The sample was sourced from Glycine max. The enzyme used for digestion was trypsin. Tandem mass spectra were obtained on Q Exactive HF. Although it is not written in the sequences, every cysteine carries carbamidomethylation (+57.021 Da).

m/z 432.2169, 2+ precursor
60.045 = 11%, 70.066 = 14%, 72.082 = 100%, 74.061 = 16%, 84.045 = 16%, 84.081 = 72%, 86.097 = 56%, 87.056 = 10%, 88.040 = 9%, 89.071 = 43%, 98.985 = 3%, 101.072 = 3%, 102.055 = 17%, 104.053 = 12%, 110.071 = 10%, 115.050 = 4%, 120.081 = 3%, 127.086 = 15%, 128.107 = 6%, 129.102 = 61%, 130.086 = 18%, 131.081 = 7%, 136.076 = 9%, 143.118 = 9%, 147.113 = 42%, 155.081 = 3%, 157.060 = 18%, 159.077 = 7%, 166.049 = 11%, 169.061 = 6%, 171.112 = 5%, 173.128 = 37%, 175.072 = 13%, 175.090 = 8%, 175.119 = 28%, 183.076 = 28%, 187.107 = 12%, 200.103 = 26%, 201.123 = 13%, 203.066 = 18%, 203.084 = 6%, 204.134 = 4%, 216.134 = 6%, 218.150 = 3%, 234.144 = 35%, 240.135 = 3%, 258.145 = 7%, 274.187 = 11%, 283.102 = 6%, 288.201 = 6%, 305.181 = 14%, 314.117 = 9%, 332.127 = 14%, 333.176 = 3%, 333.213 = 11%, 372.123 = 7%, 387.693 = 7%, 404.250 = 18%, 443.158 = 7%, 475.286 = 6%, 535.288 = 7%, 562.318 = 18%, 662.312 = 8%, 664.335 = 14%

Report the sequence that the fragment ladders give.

Since the precursor at m/z 432.2169 has charge 2+, its neutral mass is 862.419 Da.

Beginning at water plus a proton (19.018), read the y ions from the C-terminus:
y1 147.113: +128.095 = K
y2 234.144: +87.031 = S
y3 333.213: +99.069 = V
y4 404.250: +71.037 = A
y5 535.288: +131.038 = M
y6 664.335: +129.047 = E
From the last y ion to the intact peptide (MH+): 199.09 = perhaps A + Q (order unknown)

Partial sequence: [199.09 Da]EMAVSK.

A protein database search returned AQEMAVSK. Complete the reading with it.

Gap 199.09 -> AQ (199.096)
Calculated mass 862.422 Da; observed 862.419 Da.

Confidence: almost certain, 99%
Labelled peaks:
60.05  Imm-S
72.08  Imm-V
84.05  Imm-E-H2O
84.08  Imm-K-NH3
101.07  Imm-Q
102.06  Imm-E
104.05  Imm-M
129.10  y1-H2O
130.09  y1-NH3
147.11  y1
183.08  b2-NH3
200.10  b2
216.13  y2-H2O
234.14  y2
240.14  int AVS-H2O
258.15  int AVS
314.12  int EMA-H2O
332.13  int EMA
333.21  y3
387.69  y7-H2O 2+
404.25  y4
443.16  b4-NH3
535.29  y5
664.34  y6